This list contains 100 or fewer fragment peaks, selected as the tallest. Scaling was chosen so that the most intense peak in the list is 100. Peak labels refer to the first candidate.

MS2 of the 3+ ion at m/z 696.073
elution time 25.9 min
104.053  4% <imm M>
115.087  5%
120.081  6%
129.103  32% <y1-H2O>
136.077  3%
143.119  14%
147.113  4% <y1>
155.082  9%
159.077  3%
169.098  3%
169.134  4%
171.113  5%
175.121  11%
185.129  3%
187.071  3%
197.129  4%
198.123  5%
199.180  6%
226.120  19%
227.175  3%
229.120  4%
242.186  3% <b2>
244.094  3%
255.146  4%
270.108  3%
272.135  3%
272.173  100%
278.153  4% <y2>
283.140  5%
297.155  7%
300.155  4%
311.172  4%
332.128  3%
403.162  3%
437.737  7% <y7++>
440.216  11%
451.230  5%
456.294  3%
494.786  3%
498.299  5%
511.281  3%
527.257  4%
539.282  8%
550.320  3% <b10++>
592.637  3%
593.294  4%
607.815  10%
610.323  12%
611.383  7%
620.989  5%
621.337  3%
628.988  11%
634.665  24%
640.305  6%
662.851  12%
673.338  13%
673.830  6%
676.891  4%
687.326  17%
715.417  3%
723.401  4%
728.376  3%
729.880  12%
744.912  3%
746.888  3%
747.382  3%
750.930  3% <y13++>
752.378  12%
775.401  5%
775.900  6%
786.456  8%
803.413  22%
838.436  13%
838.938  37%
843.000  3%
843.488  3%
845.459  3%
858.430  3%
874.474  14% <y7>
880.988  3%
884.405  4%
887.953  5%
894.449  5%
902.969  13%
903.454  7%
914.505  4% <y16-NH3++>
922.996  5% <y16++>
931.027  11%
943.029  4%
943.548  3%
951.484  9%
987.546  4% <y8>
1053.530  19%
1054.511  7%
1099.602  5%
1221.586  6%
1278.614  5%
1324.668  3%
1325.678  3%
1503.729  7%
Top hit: LKTDKTIIADLPEKIEMK - 0.90
PTMs: none
Monoisotopic mass: 2085.1755 Da
Share of listed intensity explained: 11%
Cleavages seen: 6 of 17
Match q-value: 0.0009
Species: Acididesulfobacillus acetoxydans
Neutral mass: 2085.197 Da
Order not shown by the fragments: L1-K2, T3-K5, T6-D10, P12-E16

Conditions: Species of origin: Acididesulfobacillus acetoxydans. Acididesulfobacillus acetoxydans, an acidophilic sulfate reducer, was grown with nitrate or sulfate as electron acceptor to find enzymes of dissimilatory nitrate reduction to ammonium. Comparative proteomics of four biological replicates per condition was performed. The sample: strain: DSM 29876; material: cells; medium: anoxic basal medium with glycerol and yeast extract; time: mid-exponential phase; treatment: sulfate as electron acceptor (20 mM sulfate). For digestion, trypsin was used. Mass spectrometer: Orbitrap Exploris 480. Fragmentation method: HCD.